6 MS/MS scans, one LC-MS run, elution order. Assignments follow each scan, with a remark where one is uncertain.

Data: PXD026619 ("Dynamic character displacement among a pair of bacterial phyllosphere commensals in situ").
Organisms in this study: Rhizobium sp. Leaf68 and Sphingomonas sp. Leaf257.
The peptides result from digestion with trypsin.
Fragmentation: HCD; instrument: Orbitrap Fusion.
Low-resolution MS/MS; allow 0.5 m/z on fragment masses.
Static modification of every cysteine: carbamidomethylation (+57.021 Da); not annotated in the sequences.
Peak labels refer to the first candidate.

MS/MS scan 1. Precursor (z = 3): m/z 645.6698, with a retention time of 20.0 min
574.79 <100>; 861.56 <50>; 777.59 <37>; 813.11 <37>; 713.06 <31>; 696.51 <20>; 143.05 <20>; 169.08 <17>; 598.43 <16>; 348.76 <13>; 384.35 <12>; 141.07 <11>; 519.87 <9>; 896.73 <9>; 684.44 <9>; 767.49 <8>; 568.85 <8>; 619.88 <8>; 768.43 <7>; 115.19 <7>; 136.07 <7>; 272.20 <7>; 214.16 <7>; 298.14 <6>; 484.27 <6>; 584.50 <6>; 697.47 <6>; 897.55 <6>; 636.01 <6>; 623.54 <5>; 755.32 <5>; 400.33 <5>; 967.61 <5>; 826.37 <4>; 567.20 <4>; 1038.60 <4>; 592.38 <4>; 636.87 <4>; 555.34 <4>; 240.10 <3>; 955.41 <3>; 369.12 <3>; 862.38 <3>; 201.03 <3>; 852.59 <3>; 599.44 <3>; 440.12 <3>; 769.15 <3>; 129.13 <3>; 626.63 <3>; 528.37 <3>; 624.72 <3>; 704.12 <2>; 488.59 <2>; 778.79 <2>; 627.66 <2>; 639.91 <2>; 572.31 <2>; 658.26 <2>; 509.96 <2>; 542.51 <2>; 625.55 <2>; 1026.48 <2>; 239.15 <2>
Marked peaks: none
Best candidate: unassigned

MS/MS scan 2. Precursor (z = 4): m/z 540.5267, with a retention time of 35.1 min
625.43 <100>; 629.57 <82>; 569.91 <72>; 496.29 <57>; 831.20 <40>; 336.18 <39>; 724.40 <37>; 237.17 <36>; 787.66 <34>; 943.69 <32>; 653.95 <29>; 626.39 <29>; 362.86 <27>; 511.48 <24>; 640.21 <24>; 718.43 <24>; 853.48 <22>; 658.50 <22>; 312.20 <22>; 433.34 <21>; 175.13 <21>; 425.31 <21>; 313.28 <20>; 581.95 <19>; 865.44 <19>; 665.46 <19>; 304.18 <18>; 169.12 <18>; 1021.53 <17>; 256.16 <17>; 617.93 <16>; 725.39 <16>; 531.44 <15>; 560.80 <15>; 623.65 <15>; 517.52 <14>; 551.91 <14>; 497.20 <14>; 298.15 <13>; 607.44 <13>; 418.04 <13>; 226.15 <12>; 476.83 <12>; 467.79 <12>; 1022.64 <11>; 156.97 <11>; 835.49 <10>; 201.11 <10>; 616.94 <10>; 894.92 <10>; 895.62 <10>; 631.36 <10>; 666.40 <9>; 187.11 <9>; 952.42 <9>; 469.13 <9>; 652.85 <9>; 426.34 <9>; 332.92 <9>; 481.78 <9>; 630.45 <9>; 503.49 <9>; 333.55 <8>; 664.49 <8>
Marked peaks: none
Best candidate: unassigned

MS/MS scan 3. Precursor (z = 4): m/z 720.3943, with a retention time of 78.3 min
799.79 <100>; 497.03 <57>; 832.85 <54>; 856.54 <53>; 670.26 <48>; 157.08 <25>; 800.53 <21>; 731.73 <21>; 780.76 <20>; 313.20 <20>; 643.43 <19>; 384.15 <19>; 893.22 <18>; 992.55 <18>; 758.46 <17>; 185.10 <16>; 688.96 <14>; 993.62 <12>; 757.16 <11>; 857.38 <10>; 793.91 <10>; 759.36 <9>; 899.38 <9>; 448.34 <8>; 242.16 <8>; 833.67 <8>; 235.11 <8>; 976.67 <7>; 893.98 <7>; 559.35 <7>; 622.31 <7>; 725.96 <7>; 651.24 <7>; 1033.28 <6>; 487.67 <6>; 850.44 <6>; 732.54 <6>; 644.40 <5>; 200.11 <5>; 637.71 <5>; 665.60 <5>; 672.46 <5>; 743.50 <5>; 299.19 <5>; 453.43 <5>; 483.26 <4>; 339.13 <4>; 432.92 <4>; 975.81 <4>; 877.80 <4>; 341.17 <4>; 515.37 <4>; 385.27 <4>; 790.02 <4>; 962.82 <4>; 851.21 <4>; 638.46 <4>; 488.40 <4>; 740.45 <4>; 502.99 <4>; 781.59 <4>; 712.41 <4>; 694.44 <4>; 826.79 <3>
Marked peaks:
643.43,y6
758.46,y7
448.34,y8^2
992.55,y9
497.03,y9^2
688.96,y19^3
731.73,y20^3
780.76,y21^3
799.79,y22^3
856.54,y24^3
185.10,b2
313.20,b3
384.15,b4
483.26,b5
793.91,b15^2
740.45,y7-H2O
157.08,a2 or b3^2
832.85,y15^2 or y23^3
385.27,b4 M+1
644.40,y6 M+1
759.36,y7 M+1
993.62,y9 M+1
Best candidate: ALQAVGFQISSIRDVTSIPHN[Deamidated]GVRPSK (moderate)

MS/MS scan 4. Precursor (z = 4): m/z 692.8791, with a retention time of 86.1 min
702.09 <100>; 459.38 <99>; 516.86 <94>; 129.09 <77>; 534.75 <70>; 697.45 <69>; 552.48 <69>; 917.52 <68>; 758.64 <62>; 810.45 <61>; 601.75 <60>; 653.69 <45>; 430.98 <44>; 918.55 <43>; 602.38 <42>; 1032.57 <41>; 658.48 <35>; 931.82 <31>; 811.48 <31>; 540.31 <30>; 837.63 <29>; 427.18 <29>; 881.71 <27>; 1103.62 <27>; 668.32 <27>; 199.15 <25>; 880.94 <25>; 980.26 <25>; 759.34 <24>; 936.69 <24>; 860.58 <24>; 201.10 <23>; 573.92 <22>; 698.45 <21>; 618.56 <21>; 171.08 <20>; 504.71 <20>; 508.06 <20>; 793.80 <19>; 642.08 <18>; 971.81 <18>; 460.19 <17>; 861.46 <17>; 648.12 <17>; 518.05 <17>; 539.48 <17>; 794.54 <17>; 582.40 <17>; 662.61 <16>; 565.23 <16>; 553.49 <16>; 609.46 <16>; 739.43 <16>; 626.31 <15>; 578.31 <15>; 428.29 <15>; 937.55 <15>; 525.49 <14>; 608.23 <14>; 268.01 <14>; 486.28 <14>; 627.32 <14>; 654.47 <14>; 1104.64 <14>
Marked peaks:
578.31,y5
860.58,y8
430.98,y8^2
917.52,y9
459.38,y9^2
1032.57,y10
516.86,y10^2
1103.62,y11
552.48,y11^2
658.48,y13^2
702.09,y14^2
758.64,y15^2
837.63,y17^2
880.94,y18^2
931.82,y19^2
980.26,y20^2
653.69,y20^3
582.40,b6
697.45,b7
810.45,b8
129.09,y1-H2O
698.45,b7 M+1
811.48,b8 M+1
918.55,y9 M+1
1104.64,y11 M+1
Best candidate: AAKPTLDLPTSSALSIVAN[Deamidated]GPANFAGRK (strong) / AAKPTLDLPTSSALSIVANGPAN[Deamidated]FAGRK (very weak)
These differ only in where the modification sits.
Molecular formula: C122H202N34O39
Calculated monoisotopic mass: 2767.4868 Da

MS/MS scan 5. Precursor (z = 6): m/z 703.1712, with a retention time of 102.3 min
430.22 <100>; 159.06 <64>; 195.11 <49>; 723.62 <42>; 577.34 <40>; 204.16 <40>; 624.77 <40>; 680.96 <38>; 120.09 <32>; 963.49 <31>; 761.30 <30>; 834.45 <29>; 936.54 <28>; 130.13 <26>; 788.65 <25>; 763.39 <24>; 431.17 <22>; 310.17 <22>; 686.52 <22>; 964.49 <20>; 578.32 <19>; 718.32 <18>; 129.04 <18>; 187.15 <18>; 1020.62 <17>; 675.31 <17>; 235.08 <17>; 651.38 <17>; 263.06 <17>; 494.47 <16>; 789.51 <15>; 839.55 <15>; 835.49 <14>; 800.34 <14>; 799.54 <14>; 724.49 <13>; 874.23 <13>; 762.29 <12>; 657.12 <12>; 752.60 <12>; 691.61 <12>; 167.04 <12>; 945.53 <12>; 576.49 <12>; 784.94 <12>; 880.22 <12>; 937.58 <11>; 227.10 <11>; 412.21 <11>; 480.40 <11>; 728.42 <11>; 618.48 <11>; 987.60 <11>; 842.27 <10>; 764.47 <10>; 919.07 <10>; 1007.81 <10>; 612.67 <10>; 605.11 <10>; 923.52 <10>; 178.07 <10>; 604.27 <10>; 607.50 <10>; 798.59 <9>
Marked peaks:
204.16,y2
430.22,y4
577.34,y5
763.39,y6
834.45,y7
963.49,y8
195.11,b2
310.17,b3
604.27,b5
675.31,b6
607.50,b11^2
936.54,b17^2
1020.62,b19^2
680.96,b19^3
723.62,b20^3
761.30,b21^3
130.13,y1-NH3
187.15,y2-NH3
412.21,y4-H2O
167.04,a2 or y3^2
657.12,b12^2 or b18^3
120.09,imm. F
159.06,imm. W
431.17,y4 M+1
578.32,y5 M+1
835.49,y7 M+1
964.49,y8 M+1
Best candidate: GHDFFACLAGHVSKDNDPAQIDKLWSNQVEAWFPQ[Deamidated]GK (very strong)
Molecular formula: C190H273N51O57S
Calculated monoisotopic mass: 4212.9752 Da

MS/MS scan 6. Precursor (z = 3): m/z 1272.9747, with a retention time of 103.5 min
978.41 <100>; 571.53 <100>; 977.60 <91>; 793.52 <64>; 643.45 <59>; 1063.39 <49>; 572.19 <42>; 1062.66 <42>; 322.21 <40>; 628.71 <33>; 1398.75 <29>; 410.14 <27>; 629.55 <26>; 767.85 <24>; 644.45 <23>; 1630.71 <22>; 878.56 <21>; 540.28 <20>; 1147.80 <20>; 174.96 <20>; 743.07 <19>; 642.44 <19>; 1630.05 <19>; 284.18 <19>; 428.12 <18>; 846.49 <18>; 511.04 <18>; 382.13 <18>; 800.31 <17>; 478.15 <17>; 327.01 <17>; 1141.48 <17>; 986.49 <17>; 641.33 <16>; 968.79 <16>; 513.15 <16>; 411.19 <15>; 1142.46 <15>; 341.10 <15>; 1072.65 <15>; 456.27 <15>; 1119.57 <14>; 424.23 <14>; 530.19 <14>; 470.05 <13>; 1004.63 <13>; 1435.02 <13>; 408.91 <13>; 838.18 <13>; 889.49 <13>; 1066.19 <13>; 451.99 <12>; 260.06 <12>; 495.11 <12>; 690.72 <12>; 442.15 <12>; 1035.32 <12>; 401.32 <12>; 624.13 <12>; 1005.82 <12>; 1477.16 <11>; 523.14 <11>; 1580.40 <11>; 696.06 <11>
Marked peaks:
174.96,y1
572.19,y5
643.45,y6
322.21,y6^2
1141.48,y10
571.53,y10^2
628.71,y11^2
743.07,y13^2
793.52,y14^2
878.56,y16^2
977.60,y18^2
1062.66,y20^2
1119.57,y21^2
1477.16,y29^2
1630.05,y32^2
428.12,b5-NH3
530.19,a6
641.33,b13^2 or b7-H2O
1147.80,y22^2 or y34-H2O^3
644.45,y6 M+1
1142.46,y10 M+1
Best candidate: ANN[Deamidated]GSLTGFSAPYAGIGIGLPTGITLDDGYYDAAGLRR via the M+1 peak (weak) / AN[Deamidated]NGSLTGFSAPYAGIGIGLPTGITLDDGYYDAAGLRR via the M+1 peak (very weak) / ANNGSLTGFSAPYAGIGIGLPTGITLDDGYYDAAGLRR via the M+2 peak (very weak)
The extra dalton could be deamidation or an isotope peak.